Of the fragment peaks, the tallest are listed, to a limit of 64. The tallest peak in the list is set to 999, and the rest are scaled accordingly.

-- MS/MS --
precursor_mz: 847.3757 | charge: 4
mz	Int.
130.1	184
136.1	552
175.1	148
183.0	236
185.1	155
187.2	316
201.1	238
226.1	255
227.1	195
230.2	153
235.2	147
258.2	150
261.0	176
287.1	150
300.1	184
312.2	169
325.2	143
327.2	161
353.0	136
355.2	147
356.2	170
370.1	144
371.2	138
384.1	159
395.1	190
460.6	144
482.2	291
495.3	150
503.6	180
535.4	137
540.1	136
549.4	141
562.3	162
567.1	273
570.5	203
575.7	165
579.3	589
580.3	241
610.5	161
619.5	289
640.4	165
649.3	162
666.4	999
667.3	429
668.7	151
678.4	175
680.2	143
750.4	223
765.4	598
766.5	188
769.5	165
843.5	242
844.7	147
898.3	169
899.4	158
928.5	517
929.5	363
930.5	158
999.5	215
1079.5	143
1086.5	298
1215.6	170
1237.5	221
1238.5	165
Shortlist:
1) AMT(ph)PEQEETASLLSSVTQGMESAYVSPSGYR [highly likely, 85%]
Mods: phosphorylation on T3 | Error: +0.2 ppm | Intensity explained: 48% | Protein match: Rab GTPase-binding effector protein 1 (Rabep1, O35551) | Position in protein: 478-508 | Taxon: Mus musculus
Fragment ions: 175.1 (y1) | 395.1 (y3) | 482.2 (y4) | 579.3 (y5) | 666.4 (y6) | 765.4 (y7) | 999.5 (y9) | 1215.6 (y11) | 384.1 (b3) | 562.3 (y5-NH3) | 649.3 (y6-NH3) | 185.1 (b2-H2O) | 898.3 (b8-H3PO4) | 1079.5 (b9-H2O) | 1237.5 (b11-H2O) | 356.2 (a3) | 928.5 (y8 or b17 2+) | 1086.5 (y10 or b20 2+) | 136.1 (Imm-Y) | 580.3 (y5 isotope) | 667.3 (y6 isotope) | 766.5 (y7 isotope) | 1238.5 (b11-H2O isotope)

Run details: The sample comes from Mus musculus. Note that the instrument was Orbitrap Fusion Lumos. The fragment scans are low resolution (about ±0.5 m/z).